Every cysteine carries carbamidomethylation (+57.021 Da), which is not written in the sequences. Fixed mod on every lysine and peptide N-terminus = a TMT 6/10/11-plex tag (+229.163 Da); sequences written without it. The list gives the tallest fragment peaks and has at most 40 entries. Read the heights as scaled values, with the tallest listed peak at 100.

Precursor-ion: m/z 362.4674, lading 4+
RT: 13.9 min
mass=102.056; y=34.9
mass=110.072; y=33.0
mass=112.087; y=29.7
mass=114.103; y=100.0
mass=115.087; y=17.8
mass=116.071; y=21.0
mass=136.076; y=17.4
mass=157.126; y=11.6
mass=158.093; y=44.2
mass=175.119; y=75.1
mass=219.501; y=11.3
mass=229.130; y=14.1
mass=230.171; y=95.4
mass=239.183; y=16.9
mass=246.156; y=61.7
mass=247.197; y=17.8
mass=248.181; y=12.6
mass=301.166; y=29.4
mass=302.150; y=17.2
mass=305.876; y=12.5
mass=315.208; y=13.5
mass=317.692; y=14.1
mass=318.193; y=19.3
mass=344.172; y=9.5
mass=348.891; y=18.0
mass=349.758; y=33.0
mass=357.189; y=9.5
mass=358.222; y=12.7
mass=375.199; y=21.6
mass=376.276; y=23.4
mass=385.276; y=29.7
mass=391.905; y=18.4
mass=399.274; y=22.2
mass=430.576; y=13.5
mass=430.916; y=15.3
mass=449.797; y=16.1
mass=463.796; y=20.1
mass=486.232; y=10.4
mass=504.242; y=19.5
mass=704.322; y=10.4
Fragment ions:
102.056 imm(E)
112.087 imm(R-NH3)
158.093 y1-NH3
175.119 y1
229.130 y2-NH3
230.171 whole tag
246.156 y2
315.208 b4(3+)
357.189 y3-H2O
358.222 b5(3+)
375.199 y3
399.274 b3-NH3(2+)
463.796 b4-NH3(2+)
486.232 y4-H2O
504.242 y4
704.322 y6
Putative IDs:
* RKAEEEAR, confident
Modifications: only the fixed ones; Molecular formula: C55[13C]8H109N17[15N]2O19; Calculated monoisotopic mass: 1445.8356 Da; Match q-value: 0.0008; From protein: Nexilin (Nexn, Q7TPW1); Position in protein: 258-265; Protein's organism: Mus musculus; Measured neutral mass: 1445.840 Da; Order not fixed by the main ion series: R1-K2, A3-E4

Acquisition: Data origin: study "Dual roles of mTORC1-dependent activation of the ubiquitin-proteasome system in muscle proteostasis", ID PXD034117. In terms of species, the sample is from Mus musculus. Sample details: material: skeletal muscle. Proteolysis: trypsin. Run on Q Exactive HF.